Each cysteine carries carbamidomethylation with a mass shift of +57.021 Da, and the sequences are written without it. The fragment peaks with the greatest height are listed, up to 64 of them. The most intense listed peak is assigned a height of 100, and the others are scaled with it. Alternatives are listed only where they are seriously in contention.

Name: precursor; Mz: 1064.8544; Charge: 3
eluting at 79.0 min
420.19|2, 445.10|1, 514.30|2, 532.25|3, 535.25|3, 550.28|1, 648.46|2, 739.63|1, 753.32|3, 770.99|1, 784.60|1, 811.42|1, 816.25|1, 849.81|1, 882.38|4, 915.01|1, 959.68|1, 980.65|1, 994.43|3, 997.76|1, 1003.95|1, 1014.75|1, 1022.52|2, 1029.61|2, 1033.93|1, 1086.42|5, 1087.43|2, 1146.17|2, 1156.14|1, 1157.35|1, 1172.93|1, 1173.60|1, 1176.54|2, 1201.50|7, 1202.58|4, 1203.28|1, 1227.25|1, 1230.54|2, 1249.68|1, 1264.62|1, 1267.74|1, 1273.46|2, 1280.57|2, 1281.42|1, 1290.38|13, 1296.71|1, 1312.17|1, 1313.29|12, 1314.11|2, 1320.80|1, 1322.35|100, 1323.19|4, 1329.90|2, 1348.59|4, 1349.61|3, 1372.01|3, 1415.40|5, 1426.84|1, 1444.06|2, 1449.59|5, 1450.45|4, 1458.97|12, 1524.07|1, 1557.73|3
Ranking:
- YLSSVPSNFIGHLQSLTFN[Deamidated]GM[Oxidation]AYIDLCK (prob. 0.95)
Mods: deamidation on N19 and oxidation on M21
Molecular formula: C144H218N34O44S2
Intensity explained: 68%
Neutral mass: 3191.541 Da
Stretches of unproven order: Y1-L2, S4-V5, P6-L16, A22-Y23, D25-K28
Peak labels:
ion	m/z
y4	535.25
y5	648.46
y7	882.38
y8	1029.61
y9	1086.42
y10	1201.50
y11	1348.59
y12	1449.59
y23^2	1322.35
y25^2	1415.40
y26^2	1458.97
b24^2	1329.90
y23-H2O^2	1313.29
b5-H2O	532.25
y9 isotope	1087.43
y10 isotope	1202.58
y11 isotope	1349.61
y12 isotope	1450.45

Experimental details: The study covers Mus musculus and Rattus norvegicus. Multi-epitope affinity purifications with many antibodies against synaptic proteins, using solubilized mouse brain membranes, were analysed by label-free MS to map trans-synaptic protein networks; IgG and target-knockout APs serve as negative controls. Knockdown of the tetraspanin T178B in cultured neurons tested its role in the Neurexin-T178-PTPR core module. The sample: material: brain membrane fraction; treatment: affinity purification with anti-NRX1-3; method: Orbitrap Elite, CID top10. Peptides were generated by digestion with trypsin. Fragmentation: CID. The fragment scans are low resolution (about ±0.5 m/z).